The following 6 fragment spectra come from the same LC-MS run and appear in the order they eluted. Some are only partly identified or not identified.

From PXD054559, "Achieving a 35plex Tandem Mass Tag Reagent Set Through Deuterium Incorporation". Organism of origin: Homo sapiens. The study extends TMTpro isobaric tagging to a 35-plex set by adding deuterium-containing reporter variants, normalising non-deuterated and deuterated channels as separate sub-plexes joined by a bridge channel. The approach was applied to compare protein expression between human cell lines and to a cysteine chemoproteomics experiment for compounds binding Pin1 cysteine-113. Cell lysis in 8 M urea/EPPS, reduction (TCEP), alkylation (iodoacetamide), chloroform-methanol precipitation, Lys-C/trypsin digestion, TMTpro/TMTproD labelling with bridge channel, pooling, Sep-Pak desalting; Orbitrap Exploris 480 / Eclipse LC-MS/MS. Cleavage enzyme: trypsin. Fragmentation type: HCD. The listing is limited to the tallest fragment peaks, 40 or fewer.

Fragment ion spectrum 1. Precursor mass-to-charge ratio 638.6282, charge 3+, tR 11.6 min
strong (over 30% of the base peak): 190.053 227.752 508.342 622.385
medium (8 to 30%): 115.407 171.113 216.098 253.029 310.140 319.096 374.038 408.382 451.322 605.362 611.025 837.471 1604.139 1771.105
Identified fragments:
y1 +K[TMTpro]	451.322
y2 +G	508.342
y3 +N	622.385
y5 +SQ	837.471
b1 +[Acetyl]-M[Oxidation]	190.053
b2 +E	319.096
y3-NH3	605.362
internal SQ	216.098
Call: [Acetyl]-M[Oxidation]ESQEPTESSQNGK[TMTpro]
How sure: probable, 90%
Intensity explained: 62% | Bonds covered: 6 of 13 | Source protein: ADP-sugar pyrophosphatase (NUDT5, Q9UKK9)

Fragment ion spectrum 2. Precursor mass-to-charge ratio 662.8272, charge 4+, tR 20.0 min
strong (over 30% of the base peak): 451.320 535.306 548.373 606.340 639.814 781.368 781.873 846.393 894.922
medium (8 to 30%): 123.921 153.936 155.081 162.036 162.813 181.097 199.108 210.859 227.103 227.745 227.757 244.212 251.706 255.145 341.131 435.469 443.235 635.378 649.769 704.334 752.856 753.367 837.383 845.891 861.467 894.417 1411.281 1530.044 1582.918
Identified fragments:
y4	443.235
y12²⁺	639.814
y13²⁺ +E	704.334
y14²⁺ +P	752.856
y15²⁺ +G	781.368
y16²⁺ +E	845.891
y17²⁺ +P	894.417
b2 +[TMTpro]-TE	535.306
b3 +A	606.340
b6 +PGT	861.467
y2-NH3	255.145
y16-NH3²⁺	837.383
y15²⁺ 13C	781.873
y16²⁺ 13C	846.393
y17²⁺ 13C	894.922
Call: [TMTpro]-TEAPGTPEGPEPERPSPGDGNPR
How sure: probable, 90%
Intensity explained: 53% | Bonds covered: 9 of 22 | Source protein: Solute carrier family 12 member 7 (SLC12A7, Q9Y666)

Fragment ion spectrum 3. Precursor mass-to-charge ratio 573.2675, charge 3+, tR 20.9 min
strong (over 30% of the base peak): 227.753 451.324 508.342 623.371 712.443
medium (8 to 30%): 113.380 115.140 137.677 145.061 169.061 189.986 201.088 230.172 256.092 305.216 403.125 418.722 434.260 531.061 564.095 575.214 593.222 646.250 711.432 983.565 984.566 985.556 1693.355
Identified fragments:
y1 +K[TMTpro]	451.324
y2 +G	508.342
y3 +D	623.371
b6	593.222
y6-H2O²⁺	418.722
b2-H2O	169.061
b3-H2O	256.092
b4-H2O	403.125
b6-H2O	575.214
b7-H2O	646.250
internal GS	145.061
internal AE	201.088
cleaved tag	305.216
Call: [Acetyl]-SGSM[Oxidation]ATAEASGSDGK[TMTpro]
How sure: probable, 90%
Intensity explained: 56% | Bonds covered: 4 of 14 | Source protein: Cytochrome b5 type B (CYB5B, O43169)

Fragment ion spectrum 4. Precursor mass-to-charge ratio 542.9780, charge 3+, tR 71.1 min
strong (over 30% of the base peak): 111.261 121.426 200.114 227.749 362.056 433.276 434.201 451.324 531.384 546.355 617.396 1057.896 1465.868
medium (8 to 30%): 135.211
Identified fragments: -
Call: not identified

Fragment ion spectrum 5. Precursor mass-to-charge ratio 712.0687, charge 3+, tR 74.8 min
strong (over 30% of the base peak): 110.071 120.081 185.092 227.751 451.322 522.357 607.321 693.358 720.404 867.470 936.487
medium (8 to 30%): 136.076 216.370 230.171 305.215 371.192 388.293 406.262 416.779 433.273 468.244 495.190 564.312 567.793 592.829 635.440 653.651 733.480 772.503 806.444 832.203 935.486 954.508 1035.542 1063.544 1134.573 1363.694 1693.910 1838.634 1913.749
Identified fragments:
y1 +K[TMTpro]	451.322
y2 +A	522.357
y3 +I	635.440
y4 +H	772.503
b1 +[TMTpro]-Q	433.273
b2 +M	564.312
b3 +E	693.358
b4 +L	806.444
b5 +E	935.486
b6 +Q	1063.544
b7 +A	1134.573
internal LEQ	371.192
immonium H	110.071
cleaved tag	305.215
Call: [TMTpro]-QMELEQAVEHIAK[TMTpro]
How sure: secure, 99%
Intensity explained: 39% | Bonds covered: 11 of 12 | Source protein: Msx2-interacting protein (SPEN, Q96T58)

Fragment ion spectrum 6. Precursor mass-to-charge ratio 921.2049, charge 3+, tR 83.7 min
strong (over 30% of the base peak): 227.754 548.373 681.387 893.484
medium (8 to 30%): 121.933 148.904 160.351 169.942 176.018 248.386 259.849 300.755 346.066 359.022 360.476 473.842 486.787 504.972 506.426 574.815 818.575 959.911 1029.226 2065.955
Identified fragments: -
Call: not identified